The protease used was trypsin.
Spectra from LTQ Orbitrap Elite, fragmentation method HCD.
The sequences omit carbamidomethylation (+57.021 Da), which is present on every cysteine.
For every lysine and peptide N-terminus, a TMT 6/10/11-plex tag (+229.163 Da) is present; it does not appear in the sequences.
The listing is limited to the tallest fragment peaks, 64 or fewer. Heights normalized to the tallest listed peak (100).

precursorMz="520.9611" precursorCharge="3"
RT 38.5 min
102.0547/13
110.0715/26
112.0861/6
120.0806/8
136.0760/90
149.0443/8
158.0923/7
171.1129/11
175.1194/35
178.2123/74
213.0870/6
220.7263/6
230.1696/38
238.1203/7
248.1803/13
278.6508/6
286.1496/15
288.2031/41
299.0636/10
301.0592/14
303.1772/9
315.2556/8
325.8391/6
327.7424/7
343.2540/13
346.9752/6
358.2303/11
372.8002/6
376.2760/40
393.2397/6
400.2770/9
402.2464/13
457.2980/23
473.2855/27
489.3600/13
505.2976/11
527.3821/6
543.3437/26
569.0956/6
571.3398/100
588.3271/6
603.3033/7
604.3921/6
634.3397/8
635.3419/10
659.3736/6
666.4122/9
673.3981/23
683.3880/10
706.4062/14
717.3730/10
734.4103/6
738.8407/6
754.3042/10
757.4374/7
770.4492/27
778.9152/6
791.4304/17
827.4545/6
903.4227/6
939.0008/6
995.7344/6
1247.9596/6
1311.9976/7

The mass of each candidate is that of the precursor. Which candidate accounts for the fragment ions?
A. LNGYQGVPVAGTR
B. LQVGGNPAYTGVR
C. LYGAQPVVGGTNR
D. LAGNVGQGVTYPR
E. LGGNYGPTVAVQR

E

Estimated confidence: near certain, 99%
Assigned peaks: y1 (175.12), y2 (303.18), y3 (402.25), y4 (473.29), y6 (673.40), y7 (770.45), b1 (343.25), b2 (400.28), b3 (457.30), b4 (571.34), b5 (734.41), b6 (791.43), y1-NH3 (158.09), y2-NH3 (286.15), b5-NH3 (717.37), a1 (315.26), a4 (543.34), a5 (706.41), VA internal (171.11), imm(R-NH3) (112.09), imm(Y) (136.08), tag ion (230.17)